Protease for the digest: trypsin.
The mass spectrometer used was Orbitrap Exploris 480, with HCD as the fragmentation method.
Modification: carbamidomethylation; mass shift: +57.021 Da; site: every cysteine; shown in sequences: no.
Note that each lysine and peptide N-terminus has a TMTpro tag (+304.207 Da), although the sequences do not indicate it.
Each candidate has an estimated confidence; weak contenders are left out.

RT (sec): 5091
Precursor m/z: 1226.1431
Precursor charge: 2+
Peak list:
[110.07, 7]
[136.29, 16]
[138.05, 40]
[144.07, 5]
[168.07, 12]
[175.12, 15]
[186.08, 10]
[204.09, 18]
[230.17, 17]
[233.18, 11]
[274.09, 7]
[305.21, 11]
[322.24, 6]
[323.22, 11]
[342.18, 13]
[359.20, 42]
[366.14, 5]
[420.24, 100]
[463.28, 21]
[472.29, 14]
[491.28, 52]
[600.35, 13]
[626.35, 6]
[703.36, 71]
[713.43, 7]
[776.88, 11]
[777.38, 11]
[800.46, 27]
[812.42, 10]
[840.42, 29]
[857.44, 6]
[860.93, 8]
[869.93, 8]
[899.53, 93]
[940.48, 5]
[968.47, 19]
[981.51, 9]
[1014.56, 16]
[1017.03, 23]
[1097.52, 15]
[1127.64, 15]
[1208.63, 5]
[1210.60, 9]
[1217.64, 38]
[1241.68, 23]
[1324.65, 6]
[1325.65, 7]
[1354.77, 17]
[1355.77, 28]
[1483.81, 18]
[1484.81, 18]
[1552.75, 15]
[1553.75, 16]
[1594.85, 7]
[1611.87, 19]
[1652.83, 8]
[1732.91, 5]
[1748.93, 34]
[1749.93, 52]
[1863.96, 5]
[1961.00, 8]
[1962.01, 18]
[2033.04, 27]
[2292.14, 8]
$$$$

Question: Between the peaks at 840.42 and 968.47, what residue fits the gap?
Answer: A gap of 128.05 fits glutamine (Q), residue mass 128.06.

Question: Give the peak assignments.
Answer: 175.12: y(1), 359.20: y(3), 472.29: y(4), 600.35: y(5), 713.43: y(6), 800.46: y(7), 899.53: y(8), 1014.56: y(9), 1127.64: y(10), 1241.68: y(11), 1354.77: y(12), 1483.81: y(13), 1611.87: y(14), 1748.93: y(15), 1863.96: y(16), 1961.00: y(17), 420.24: b(1), 491.28: b(2), 703.36: b(4), 840.42: b(5), 968.47: b(6), 1097.52: b(7), 1210.60: b(8), 1324.65: b(9), 1552.75: b(11), 776.88: b(11)++, 869.93: b(13)++, 342.18: y(3)-NH3, 1594.85: y(14)-NH3, 860.93: b(13)-H2O++, 463.28: a(2), 812.42: a(5), 940.48: a(6), 1217.64: precursor-NH3++, 110.07: immonium H, 305.21: cleaved tag, 777.38: b(11)++ iso1, 1325.65: b(9) iso1, 1484.81: y(13) iso1, 1553.75: b(11) iso1, 1749.93: y(15) iso1, 1962.01: y(17) iso1

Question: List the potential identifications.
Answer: DAPDHQELNLDVSLQLPSR
Match confidence: 0.99